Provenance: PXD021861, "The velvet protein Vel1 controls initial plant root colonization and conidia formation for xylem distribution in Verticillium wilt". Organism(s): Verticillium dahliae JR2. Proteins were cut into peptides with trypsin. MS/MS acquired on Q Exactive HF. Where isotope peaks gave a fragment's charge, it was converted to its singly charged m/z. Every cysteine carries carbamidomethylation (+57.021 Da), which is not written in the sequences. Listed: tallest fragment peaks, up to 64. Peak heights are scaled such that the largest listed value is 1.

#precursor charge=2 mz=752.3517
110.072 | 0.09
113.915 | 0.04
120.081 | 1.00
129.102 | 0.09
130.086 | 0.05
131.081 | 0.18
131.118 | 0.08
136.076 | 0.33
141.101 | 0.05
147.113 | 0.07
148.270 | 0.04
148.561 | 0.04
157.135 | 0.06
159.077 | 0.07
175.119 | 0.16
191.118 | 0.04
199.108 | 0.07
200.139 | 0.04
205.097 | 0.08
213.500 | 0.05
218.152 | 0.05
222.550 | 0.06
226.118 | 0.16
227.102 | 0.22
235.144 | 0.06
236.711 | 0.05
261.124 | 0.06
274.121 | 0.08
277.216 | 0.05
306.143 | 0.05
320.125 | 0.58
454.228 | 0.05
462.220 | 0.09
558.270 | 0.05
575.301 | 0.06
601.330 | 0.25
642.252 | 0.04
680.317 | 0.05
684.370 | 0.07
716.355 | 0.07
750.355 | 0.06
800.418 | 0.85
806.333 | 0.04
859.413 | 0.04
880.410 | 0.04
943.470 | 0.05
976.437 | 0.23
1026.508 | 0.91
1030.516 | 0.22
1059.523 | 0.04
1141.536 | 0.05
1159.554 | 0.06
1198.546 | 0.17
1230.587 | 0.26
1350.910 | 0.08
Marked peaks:
ion	m/z
immonium F	120.081
y9	1026.508
y7	800.418
FGD internal	320.125
PE internal	227.102
a2	131.081
y11	1198.546
PQ internal	226.118
y4	462.220
y1-H2O	129.102
FG internal	205.097
b2	159.077
y1	147.113
PE-CO internal	199.108
y5	575.301
y1-NH3	130.086
y2	218.152
y10	1141.536
y5-NH3	558.270
b3	306.143
PQID internal	454.228
y2-H2O	200.139
Sequence: SAFGDPEPQIDEAK
Conf.: high, 99%
Mods: none; Mass error: -0.0 ppm; Bond coverage: 9 of 13; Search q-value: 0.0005; Precursor neutral mass: 1502.689 Da; Order taken from the database: S1-A2, P6-E7, P8-Q9, D11-E12